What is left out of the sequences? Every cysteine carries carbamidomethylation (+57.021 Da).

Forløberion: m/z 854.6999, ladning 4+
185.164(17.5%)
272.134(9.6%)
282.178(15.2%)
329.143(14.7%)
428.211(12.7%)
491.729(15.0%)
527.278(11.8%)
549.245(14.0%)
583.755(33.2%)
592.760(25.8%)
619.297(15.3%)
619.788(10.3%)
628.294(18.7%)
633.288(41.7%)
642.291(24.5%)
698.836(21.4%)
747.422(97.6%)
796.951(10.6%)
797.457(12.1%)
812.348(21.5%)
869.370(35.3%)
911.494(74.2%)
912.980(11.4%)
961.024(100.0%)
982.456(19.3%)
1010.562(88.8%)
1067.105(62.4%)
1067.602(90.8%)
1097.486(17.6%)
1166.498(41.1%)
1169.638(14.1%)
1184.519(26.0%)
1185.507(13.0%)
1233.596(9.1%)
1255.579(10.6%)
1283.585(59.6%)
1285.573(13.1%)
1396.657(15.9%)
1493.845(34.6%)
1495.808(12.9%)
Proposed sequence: DRPQEADGIDSVIVVDNVPQVGPDRLEKLKN (90%)
Theoretical neutral mass: 3414.7743 Da
Explained intensity: 86%
Protein: Eukaryotic translation initiation factor 3 subunit B (EIF3B, P55884)
Taxon: Homo sapiens
Annotation: b2 (272.13), int QEA (329.14), int VVDN (428.21), b9 2+ (491.73), b10 2+ (549.25), b11-H2O 2+ (583.76), b11 2+ (592.76), b12-H2O 2+ (633.29), b12 2+ (642.29), b13 2+ (698.84), y13 2+ (747.42), y14 2+ (796.95), y14 2+ isotope (797.46), b7 (812.35), b8 (869.37), y16 2+ (911.49), y17 2+ (961.02), b9 (982.46), y18 2+ (1010.56), y19 2+ (1067.11), y19 2+ isotope (1067.60), b10 (1097.49), b11-H2O (1166.50), b11 (1184.52), a12 (1255.58), b12 (1283.59), b13 (1396.66), y13 (1493.85)

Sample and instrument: Sample: Homo sapiens. Recorded for this sample: extract: diGly (K-epsilon-GG) ubiquitin remnant enrichment; method: triplex SILAC (light/medium/heavy), basic reversed-phase fractionation, Q Exactive; silac mix: light lenalidomide 1 uM, medium lenalidomide 0.1 uM, heavy DMSO; fraction: 8. Precursor fragmentation: HCD.